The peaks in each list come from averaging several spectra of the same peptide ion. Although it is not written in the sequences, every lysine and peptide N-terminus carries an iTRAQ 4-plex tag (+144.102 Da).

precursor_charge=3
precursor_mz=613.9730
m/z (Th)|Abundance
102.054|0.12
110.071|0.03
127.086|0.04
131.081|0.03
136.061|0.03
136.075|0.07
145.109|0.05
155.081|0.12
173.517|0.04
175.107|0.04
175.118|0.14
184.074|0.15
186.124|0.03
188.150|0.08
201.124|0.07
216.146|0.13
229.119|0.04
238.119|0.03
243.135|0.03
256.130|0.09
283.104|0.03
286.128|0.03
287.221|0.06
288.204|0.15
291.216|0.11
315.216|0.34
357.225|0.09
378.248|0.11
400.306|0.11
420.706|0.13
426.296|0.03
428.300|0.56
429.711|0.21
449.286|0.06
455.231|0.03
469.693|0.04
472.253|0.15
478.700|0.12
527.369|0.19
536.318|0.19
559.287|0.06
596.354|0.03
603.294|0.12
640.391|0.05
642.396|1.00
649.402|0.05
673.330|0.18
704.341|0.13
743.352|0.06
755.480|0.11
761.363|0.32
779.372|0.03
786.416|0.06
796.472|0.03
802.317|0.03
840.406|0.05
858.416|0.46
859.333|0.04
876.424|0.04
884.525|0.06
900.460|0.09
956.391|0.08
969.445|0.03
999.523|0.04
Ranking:
1) AVLVDLEPGTMDS[+79.9663]IR (confident, 99%)
Calculated monoisotopic mass: 1838.8971 Da | Bond coverage: 11 of 14 | Stretches of unproven order: T10-S13
Fragment ions: 102.054 -> immonium E; 127.086 -> int(PG-CO); 145.109 -> whole tag; 155.081 -> int(PG); 175.118 -> y1; 188.150 -> a1; 201.124 -> int(DL-CO); 216.146 -> b1; 229.119 -> int(DL); 238.119 -> int(PGT-H2O); 243.135 -> int(LE); 256.130 -> int(PGT); 287.221 -> a2; 288.204 -> y2; 315.216 -> b2; 357.225 -> y3-H3PO4; 400.306 -> a3; 428.300 -> b3; 429.711 -> y8-H3PO4++; 469.693 -> y8-H2O++; 472.253 -> y4-H3PO4; 478.700 -> y8++; 527.369 -> b4; 603.294 -> y5-H3PO4; 642.396 -> b5; 704.341 -> y6-H3PO4; 755.480 -> b6; 761.363 -> y7-H3PO4; 802.317 -> y6; 858.416 -> y8-H3PO4; 859.333 -> y7; 884.525 -> b7; 956.391 -> y8

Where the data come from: The biological material was derived from Plasmodium falciparum. Fragmentation type: HCD.